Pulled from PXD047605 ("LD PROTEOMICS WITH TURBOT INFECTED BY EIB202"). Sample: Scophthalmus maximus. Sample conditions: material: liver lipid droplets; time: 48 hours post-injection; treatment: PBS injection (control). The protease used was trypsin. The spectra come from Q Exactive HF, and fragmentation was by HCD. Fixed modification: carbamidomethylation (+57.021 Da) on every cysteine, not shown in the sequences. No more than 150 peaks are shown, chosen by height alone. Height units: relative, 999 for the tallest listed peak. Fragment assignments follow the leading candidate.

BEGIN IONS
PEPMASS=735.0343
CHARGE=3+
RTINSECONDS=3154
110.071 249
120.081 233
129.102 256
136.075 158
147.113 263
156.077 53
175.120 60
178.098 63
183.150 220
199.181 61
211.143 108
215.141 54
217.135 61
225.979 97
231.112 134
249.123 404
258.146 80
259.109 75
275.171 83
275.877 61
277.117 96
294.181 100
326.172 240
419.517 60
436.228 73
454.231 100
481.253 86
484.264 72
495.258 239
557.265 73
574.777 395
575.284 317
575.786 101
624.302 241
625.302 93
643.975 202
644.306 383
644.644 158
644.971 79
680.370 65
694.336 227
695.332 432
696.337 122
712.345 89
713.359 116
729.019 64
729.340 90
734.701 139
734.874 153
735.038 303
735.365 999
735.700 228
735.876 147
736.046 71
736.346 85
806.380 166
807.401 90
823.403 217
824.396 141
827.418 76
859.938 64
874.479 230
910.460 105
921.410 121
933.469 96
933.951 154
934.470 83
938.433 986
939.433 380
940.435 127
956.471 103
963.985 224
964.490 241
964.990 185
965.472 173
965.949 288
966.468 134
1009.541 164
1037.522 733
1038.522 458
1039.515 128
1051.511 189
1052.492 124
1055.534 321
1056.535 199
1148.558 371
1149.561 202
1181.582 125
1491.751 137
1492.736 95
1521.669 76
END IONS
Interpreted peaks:
147.113 → y1+ +K
275.171 → y2+ +Q
495.258 → y4+ +GY
624.302 → y5+ +E
695.332 → y6+ +A
823.403 → y7+ +Q
938.433 → y8+ +D
1051.511 → y9+ +L
1148.558 → y10+ +P
574.777 → y10++
1491.751 → y13+ +PFV
963.985 → y17++
1037.522 → y18++ +F
277.117 → b2+ +EF
712.345 → b6+
956.471 → b8+ +PF
1055.534 → b9+ +V
129.102 → y1-H2O+
258.146 → y2-NH3+
806.380 → y7-NH3+
921.410 → y8-NH3+
259.109 → b2-H2O+
557.265 → b5-H2O+
694.336 → b6-H2O+
249.123 → a2+
729.019 → precursor-H2O+++
735.038 → precursor+++
183.150 → int PL-CO
211.143 → int PL
326.172 → int PLD
436.228 → int ANIH
454.231 → int PLDQ
481.253 → int HPFV
110.071 → imm(H)
120.081 → imm(F)
136.075 → imm(Y)
575.284 → y10++ isotope
575.786 → y10++ 2nd isotope
625.302 → y5+ isotope
696.337 → y6+ isotope
939.433 → y8+ isotope
940.435 → y8+ 2nd isotope
964.490 → y17++ isotope
964.990 → y17++ 2nd isotope
1056.535 → b9+ isotope
1149.561 → y10+ isotope
Top candidate: EFANIHPFVPLDQAEGYQK 0.99
Calculated mass: 2202.0746 Da; Intensity explained: 61%; Cleavages seen: 13 of 18; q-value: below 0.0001; Neutral mass: 2202.081 Da; Stretches of unproven order: A3-H6, P7-F8, G16-Y17